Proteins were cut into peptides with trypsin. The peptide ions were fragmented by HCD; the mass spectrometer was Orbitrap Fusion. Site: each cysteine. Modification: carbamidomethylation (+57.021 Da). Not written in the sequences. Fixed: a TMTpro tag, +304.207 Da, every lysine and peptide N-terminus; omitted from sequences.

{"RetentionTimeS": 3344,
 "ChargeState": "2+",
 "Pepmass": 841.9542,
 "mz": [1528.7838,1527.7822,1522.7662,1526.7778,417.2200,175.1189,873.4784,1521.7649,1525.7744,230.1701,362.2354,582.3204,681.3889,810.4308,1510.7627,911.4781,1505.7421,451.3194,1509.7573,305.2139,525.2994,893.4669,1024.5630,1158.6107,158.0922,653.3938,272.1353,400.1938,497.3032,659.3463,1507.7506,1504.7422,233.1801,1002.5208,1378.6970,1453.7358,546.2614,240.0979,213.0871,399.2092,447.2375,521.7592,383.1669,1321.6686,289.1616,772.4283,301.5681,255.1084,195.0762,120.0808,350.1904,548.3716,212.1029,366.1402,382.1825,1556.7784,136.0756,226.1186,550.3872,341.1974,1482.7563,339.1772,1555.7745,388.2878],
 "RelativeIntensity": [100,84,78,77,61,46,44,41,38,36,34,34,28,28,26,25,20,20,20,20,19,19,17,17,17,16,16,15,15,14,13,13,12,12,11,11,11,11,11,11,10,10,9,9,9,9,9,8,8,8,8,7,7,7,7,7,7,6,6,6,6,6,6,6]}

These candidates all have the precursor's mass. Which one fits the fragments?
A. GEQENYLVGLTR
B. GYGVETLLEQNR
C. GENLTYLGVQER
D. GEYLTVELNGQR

Candidate B. A count of matched b and y ions gives 3 for A, 17 for B, 3 for C and 3 for D.

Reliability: very high
Assigned peaks: 136.0756 imm. Y, 158.0922 y1-NH3+, 175.1189 y1+, 272.1353 y2-NH3+, 289.1616 y2+, 305.2139 whole tag, 362.2354 b1+, 399.2092 y3-H2O+, 400.1938 y3-NH3+, 417.2200 y3+, 497.3032 a2+, 525.2994 b2+, 546.2614 y4+, 582.3204 b3+, 653.3938 a4+, 659.3463 y5+, 681.3889 b4+, 772.4283 y6+, 810.4308 b5+, 873.4784 y7+, 893.4669 b6-H2O+, 911.4781 b6+, 1002.5208 y8+, 1024.5630 b7+, 1158.6107 y10+, 1321.6686 y11+